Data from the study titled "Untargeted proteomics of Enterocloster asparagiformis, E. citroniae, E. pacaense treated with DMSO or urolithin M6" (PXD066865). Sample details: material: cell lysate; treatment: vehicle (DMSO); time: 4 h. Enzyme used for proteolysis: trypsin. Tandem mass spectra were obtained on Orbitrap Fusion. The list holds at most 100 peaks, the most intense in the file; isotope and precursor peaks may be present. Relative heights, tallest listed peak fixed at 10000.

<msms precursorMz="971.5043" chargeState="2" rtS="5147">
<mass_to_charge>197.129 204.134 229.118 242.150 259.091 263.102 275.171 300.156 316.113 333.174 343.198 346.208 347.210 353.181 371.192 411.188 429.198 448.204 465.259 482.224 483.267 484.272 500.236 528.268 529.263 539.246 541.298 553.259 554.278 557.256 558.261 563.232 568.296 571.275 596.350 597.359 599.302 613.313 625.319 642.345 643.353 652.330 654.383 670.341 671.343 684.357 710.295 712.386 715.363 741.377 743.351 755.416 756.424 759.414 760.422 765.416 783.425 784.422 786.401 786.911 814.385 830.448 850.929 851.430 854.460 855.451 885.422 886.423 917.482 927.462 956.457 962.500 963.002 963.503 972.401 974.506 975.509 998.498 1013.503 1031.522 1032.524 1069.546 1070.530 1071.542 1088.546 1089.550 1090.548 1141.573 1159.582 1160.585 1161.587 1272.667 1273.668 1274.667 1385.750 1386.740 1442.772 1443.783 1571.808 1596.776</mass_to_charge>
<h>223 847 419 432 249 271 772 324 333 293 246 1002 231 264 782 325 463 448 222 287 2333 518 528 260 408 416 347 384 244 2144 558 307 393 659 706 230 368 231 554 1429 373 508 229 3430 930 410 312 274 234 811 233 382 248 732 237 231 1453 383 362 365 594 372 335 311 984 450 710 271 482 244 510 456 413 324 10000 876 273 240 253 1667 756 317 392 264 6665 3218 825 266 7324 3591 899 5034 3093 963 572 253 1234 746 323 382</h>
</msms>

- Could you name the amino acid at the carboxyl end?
  That is lysine (K).

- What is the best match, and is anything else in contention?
  AAVEEGIIAGGGSAYIHAAGK 99%

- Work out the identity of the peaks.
  1159.582 y13, 1088.546 y12, 1272.667 y14, 1160.585 y13 13C, 670.341 b7, 1089.550 y12 13C, 1273.668 y14 13C, 483.267 y5, 557.256 b6, 1031.522 y11, 783.425 b8, 642.345 a7, 1442.772 y16, 346.208 y4, 854.460 b9, 1274.667 y14 13C2, 671.343 b7 13C, 1161.587 y13 13C2, 974.506 y10, 204.134 y2, 1090.548 y12 13C2, 371.192 b4, 275.171 y3, 1032.524 y11 13C, 1443.783 y16 13C, 759.414 y7, 596.350 y6, 1385.750 y15, 558.261 b6 13C, 500.236 b5, 484.272 y5 13C, 652.330 b7-H2O, 917.482 y9, 429.198 int AVEE, 962.500 precursor-H2O(2+), 242.150 b3, 229.118 int VE, 539.246 b6-H2O, 963.002 precursor-H2O(2+) 13C, 529.263 a6, 1070.530 y12-H2O, 784.422 b8 13C, 643.353 a7 13C, 830.448 y8, 786.401 y17(2+), 850.929 y18(2+), 316.113 int EEG, 963.503 precursor-H2O(2+) 13C2, 300.156 int AVE, 1571.808 y17, 851.430 y18(2+) 13C, 482.224 b5-H2O, 975.509 y10 13C, 1141.573 y13-H2O, 353.181 b4-H2O, 1071.542 y12-H2O 13C, 1013.503 y11-H2O, 259.091 int EE, 343.198 a4, 927.462 y20-NH3(2+), 760.422 y7 13C, 347.210 y4 13C, 765.416 b8-H2O, 597.359 y6 13C